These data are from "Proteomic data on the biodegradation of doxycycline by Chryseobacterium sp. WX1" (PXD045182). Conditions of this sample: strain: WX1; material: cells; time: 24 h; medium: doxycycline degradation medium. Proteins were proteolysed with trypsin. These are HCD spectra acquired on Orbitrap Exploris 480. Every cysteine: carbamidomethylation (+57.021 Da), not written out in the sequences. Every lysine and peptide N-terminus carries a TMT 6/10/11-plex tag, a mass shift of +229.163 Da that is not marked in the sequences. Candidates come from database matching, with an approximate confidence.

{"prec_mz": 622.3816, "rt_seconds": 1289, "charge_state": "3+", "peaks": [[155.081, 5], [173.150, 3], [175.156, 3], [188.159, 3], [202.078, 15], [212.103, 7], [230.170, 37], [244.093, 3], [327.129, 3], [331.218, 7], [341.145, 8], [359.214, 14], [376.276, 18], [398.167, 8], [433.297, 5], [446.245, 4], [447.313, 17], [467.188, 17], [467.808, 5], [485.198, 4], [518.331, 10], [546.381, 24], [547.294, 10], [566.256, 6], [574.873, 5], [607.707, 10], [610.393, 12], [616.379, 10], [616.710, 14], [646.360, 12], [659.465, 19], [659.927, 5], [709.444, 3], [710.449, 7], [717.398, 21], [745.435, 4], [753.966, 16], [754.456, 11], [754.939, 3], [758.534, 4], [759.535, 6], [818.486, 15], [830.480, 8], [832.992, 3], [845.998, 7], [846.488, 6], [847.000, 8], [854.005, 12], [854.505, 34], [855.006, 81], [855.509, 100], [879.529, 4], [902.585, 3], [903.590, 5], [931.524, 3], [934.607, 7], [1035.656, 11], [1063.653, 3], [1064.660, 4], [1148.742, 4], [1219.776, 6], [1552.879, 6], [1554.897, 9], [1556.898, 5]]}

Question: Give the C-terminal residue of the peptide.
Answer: Lysine, K.

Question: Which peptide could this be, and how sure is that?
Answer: {"ESTVAITSNKK": "99%"}

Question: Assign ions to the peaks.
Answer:
* 230.17 = tag ion
* 331.22 = a(1)
* 359.21 = b(1)
* 376.28 = y(1)
* 446.25 = b(2)
* 467.81 = y(4)(2+)
* 518.33 = y(5)(2+)
* 547.29 = b(3)
* 574.87 = y(6)(2+)
* 610.39 = y(7)(2+)
* 616.38 = precursor-18(3+)
* 616.71 = precursor-17(3+)
* 646.36 = b(4)
* 659.93 = y(8)(2+)
* 710.45 = y(9)(2+)
* 717.40 = b(5)
* 745.44 = b(10)(2+)
* 753.97 = y(10)(2+)
* 830.48 = b(6)
* 931.52 = b(7)
* 934.61 = y(4)
* 1035.66 = y(5)
* 1148.74 = y(6)
* 1219.78 = y(7)